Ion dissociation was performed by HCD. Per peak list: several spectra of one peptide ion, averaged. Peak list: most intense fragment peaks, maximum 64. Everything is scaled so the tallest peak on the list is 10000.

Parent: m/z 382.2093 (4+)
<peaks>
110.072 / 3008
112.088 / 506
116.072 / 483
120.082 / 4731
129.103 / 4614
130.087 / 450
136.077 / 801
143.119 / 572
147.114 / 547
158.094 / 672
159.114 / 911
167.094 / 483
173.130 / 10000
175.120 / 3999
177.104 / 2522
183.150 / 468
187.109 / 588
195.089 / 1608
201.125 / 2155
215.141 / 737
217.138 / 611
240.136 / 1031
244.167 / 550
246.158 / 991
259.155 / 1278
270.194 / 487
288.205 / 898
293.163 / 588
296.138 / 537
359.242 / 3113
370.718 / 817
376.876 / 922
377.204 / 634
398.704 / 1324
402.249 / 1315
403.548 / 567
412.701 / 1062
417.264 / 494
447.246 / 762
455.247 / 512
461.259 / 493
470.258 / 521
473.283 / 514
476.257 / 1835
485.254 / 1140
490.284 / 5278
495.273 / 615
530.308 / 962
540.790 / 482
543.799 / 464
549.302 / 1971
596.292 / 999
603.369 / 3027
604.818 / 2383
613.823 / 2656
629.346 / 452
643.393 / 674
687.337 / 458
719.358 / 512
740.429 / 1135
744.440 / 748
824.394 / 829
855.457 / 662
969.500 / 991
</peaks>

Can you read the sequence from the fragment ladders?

Precursor (4+) at m/z 382.2093: neutral mass 1524.808 Da.

The y-ion series, read from the C-terminus, with a start of 19.018 (water plus a proton):
y1 175.120: +156.102 = R
y2 246.158: +71.038 = A
y3 359.242: +113.084 = L/I
y4 490.284: +131.042 = M
y5 603.369: +113.085 = L/I
y6 740.429: +137.060 = H
y7 855.457: +115.028 = D
y8 969.500: +114.043 = N
End of the y ladder to MH+: 556.32 = a gap of unknown composition

The steps fix [556.32 Da]NDHLMLAR, where a mass stands for residues that they leave open. L = Leu or Ile.

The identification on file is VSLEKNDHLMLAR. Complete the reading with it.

Gap 556.32 -> VSLEK (556.322)
Peptide mass: 1524.808 Da (calculated).

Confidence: 0.99
Fragment matches: 110.072 -> immonium H; 112.088 -> immonium R-17; 158.094 -> y(1)-17; 159.114 -> a(2); 173.130 -> internal-SL-28; 175.120 -> y(1); 187.109 -> b(2); 201.125 -> internal-SL; 246.158 -> y(2); 359.242 -> y(3); 370.718 -> y(6)^2; 447.246 -> y(11)^3; 476.257 -> y(12)^3; 485.254 -> y(8)^2; 490.284 -> y(4); 495.273 -> internal-HLML; 540.790 -> y(9)-17^2; 549.302 -> y(9)^2; 603.369 -> y(5); 604.818 -> y(10)-18^2; 613.823 -> y(10)^2; 740.429 -> y(6); 855.457 -> y(7); 969.500 -> y(8)